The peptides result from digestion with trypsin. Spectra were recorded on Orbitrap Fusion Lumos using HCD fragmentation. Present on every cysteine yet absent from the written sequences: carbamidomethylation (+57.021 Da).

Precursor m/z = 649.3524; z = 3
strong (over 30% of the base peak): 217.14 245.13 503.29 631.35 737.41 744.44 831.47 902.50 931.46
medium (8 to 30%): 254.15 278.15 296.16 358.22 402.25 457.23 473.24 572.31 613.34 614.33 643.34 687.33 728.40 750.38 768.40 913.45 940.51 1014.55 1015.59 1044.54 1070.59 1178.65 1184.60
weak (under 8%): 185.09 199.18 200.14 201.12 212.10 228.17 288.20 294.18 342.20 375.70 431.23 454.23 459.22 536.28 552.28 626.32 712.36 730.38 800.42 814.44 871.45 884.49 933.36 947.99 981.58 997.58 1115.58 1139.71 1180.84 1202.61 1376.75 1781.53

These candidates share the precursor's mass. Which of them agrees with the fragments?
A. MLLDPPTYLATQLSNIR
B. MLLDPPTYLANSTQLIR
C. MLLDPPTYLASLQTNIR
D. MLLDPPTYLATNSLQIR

C: MLLDPPTYLASLQTNIR.

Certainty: 0.99
Assignments: SL internal (201.12), a2 (217.14), b2 (245.13), PPT-H2O internal (278.15), y2 (288.20), PPT internal (296.16), LLD internal (342.20), b3 (358.22), y3 (402.25), PPTY internal (459.22), b4 (473.24), y4 (503.29), b5-H2O (552.28), PPTYL internal (572.31), y5-H2O (613.34), y5-NH3 (614.33), y5 (631.35), prec-H2O+++ (643.34), y13-H2O++ (728.40), y13++ (737.41), y6 (744.44), b7-H2O (750.38), b7 (768.40), y7-NH3 (814.44), y7 (831.47), y8-H2O (884.49), y8 (902.50), b8-H2O (913.45), b8 (931.46), y9-H2O (997.58), y9 (1015.59), b9 (1044.54), b10 (1115.58), y10 (1178.65), b11-H2O (1184.60), b11 (1202.61), y12 (1376.75)